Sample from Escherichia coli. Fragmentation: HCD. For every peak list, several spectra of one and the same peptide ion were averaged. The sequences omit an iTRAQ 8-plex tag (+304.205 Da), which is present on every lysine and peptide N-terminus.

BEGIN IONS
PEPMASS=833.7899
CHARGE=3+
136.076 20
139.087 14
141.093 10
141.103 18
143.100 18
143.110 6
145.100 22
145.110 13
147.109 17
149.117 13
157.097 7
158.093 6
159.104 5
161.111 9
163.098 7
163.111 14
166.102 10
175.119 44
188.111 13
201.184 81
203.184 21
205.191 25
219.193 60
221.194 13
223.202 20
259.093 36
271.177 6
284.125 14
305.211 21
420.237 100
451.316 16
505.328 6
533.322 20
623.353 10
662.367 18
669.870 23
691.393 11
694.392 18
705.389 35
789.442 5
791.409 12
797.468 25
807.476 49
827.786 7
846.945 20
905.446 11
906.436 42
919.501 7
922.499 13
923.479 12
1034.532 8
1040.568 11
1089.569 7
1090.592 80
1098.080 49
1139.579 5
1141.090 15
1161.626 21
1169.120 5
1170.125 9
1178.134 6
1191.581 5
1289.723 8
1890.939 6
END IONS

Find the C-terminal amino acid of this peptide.
Arginine (R).

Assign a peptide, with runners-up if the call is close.
DIEEDKAPADLASTFLR
ID confidence: 0.99

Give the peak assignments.
- 420.237: b1
- 1090.592: y10
- 1098.080: b15-17^2
- 807.476: y7
- 175.119: y1
- 906.436: b5
- 259.093: internal EE
- 705.389: b7^2
- 797.468: y12^2
- 669.870: b6^2
- 1161.626: y11
- 305.211: cleaved tag
- 846.945: b10^2
- 533.322: b2
- 694.392: y6
- 662.367: b3
- 284.125: internal PAD
- 922.499: y8
- 791.409: b4
- 1040.568: y16^2
- 623.353: y5
- 919.501: y14^2
- 827.786: precursor-18^3
- 271.177: y2-17
- 158.093: y1-17
- 505.328: a2
- 789.442: b9^2

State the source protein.
Cytoskeleton protein RodZ (rodZ, P27434), residues 46 to 62.